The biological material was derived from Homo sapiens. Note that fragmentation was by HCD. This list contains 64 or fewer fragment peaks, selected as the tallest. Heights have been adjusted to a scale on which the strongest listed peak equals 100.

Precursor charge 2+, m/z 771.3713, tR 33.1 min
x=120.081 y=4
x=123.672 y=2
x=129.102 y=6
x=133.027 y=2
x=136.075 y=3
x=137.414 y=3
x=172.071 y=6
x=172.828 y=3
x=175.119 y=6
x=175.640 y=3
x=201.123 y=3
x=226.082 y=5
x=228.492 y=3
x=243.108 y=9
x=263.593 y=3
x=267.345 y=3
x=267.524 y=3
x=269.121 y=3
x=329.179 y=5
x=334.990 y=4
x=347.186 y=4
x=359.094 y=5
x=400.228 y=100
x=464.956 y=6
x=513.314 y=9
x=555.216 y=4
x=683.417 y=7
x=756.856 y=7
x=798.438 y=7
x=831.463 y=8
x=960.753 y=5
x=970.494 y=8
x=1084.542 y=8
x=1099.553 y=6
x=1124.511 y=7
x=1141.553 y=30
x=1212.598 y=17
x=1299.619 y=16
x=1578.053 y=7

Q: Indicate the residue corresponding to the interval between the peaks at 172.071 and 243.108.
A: Observed difference: 71.037. Matching residue: alanine (A). Residue mass: 71.037.

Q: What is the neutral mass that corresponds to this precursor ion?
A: 1540.728 Da = 2 × (m/z − 1.00728).

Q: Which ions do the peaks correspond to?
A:
y1+	175.119
y3+	400.228
y4+	513.314
y6+	683.417
y7+	798.438
y9+	970.494
y10+	1084.542
y11+	1141.553
y12+	1212.598
y13+	1299.619
b2+	172.071
b3+	243.108
b3-NH3+	226.082
b7-NH3+	555.216
b13-H2O+	1124.511

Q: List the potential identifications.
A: NGASAGNGDDGLIPQR, probability 0.90

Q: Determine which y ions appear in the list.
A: y1, y3, y4, y6, y7, y9, y10, y11, y12 and y13.

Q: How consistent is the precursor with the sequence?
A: The theoretical value, m/z 771.3688, yields a relative error of +3.3 ppm.

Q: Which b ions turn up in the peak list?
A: b2 and b3.